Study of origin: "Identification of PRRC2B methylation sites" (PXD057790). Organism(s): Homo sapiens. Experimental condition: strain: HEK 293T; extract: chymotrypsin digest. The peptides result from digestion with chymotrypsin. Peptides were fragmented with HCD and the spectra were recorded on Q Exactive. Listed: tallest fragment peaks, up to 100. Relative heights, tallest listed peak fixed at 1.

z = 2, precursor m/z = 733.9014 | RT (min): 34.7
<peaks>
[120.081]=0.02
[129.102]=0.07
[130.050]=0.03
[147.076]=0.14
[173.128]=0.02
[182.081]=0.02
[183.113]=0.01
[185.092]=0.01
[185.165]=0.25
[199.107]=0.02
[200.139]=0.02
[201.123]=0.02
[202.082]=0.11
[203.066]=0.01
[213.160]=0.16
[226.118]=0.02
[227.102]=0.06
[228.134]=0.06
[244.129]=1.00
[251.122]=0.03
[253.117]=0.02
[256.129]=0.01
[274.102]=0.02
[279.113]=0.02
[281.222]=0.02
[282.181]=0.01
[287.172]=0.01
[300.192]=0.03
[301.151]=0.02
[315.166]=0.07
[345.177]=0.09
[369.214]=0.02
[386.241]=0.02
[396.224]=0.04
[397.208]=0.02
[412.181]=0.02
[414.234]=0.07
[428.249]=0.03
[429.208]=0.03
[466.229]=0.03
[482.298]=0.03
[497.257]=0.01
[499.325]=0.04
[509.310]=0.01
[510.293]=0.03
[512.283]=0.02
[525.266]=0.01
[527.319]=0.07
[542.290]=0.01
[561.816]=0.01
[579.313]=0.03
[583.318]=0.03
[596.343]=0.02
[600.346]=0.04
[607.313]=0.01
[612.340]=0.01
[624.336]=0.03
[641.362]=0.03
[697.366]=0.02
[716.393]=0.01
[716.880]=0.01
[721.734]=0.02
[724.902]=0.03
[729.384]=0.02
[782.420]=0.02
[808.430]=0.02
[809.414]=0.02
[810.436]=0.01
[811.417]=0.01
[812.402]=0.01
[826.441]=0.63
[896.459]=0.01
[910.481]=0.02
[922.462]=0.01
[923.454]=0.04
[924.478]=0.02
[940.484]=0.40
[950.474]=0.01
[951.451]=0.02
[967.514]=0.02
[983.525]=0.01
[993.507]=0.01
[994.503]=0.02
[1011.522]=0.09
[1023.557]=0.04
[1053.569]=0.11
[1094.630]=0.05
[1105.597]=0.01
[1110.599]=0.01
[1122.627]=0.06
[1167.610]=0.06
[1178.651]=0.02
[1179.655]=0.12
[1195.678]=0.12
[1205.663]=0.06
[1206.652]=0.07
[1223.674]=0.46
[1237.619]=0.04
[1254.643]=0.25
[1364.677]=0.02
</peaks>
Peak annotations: y1 at 147.076, y2 at 244.129, y3 at 345.177, y5 at 600.346, y6 at 729.384, y7 at 826.441, y8 at 940.484, y9 at 1053.569, y10 at 1167.610, y11 at 1254.643, b2 at 213.160, b3 at 300.192, b4 at 414.234, b5 at 527.319, b6 at 641.362, b9 at 1023.557, b9²⁺ at 512.283, b10 at 1122.627, b10²⁺ at 561.816, b11 at 1223.674, b11²⁺ at 612.340, y1-NH3 at 130.050, y2-H2O at 226.118, y2-NH3 at 227.102, y5-NH3 at 583.318, y7-H2O at 808.430, y7-NH3 at 809.414, y8-NH3 at 923.454, y11-NH3 at 1237.619, b3-H2O at 282.181, b4-H2O at 396.224, b4-NH3 at 397.208, b5-H2O at 509.310, b5-NH3 at 510.293, b6-NH3 at 624.336, b10-NH3 at 1105.597, b11-H2O at 1205.663, b11-NH3 at 1206.652, a2 at 185.165, a4 at 386.241, a5 at 499.325, a10 at 1094.630, a11 at 1195.678, precursor-H2O²⁺ at 724.902, int. VT-CO at 173.128, int. VT-H2O at 183.113, int. TP at 199.107, int. NL-CO at 200.139, int. VT at 201.123, int. SN at 202.082, int. NL at 228.134, int. VSN at 301.151, int. SNL at 315.166, int. SNLN at 429.208
Best candidate: LVSNLNPERVTPQ, 99%
Modified residues: none
Formula: C63H107N19O21
Error: -0.4 ppm
Backbone bonds with an ion: 11 of 12
Protein: Polypyrimidine tract-binding protein 1 (PTBP1, P26599)
Position in protein: 366-378
Specificity: one end was not made by the enzyme
Stretches of unproven order: L1-V2